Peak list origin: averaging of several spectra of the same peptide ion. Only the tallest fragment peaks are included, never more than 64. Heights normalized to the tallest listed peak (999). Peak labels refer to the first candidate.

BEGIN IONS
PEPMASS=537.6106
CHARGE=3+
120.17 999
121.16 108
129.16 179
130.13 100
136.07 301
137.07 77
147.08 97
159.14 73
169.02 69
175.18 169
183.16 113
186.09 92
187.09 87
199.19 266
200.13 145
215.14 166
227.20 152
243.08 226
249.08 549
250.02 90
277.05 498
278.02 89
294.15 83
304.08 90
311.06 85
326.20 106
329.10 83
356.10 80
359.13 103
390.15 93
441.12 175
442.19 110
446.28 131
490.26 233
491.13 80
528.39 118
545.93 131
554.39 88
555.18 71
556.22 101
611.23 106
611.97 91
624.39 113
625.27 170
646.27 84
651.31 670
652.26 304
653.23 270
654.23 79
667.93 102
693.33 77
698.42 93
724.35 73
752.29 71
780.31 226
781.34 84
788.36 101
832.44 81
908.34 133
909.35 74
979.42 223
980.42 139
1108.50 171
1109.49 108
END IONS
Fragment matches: 120.17 -> imm(F); 651.31 -> y5; 249.08 -> a2; 277.05 -> b2; 652.26 -> y5 13C; 490.26 -> y8++; 780.31 -> y6; 979.42 -> y8; 441.12 -> y3; 1108.50 -> y9; 175.18 -> y1; 980.42 -> y8 13C; 908.34 -> y7; 1109.49 -> y9 13C; 326.20 -> y5++; 611.23 -> y10++; 667.93 -> y11++; 390.15 -> b3; 304.08 -> y2; 781.34 -> y6 13C; 909.35 -> y7 13C
Assignment: FEILEAQEPIHER (confidence 99%)
Chemical formula: C72H111N19O23 | Intensity explained: 51% | Bond coverage: 10 of 12 | Stretches of unproven order: F1-E2, P9-I10

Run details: The sample comes from Zea mays. Spectra were acquired by HCD fragmentation. Expect fragment mass errors of up to 0.5 m/z.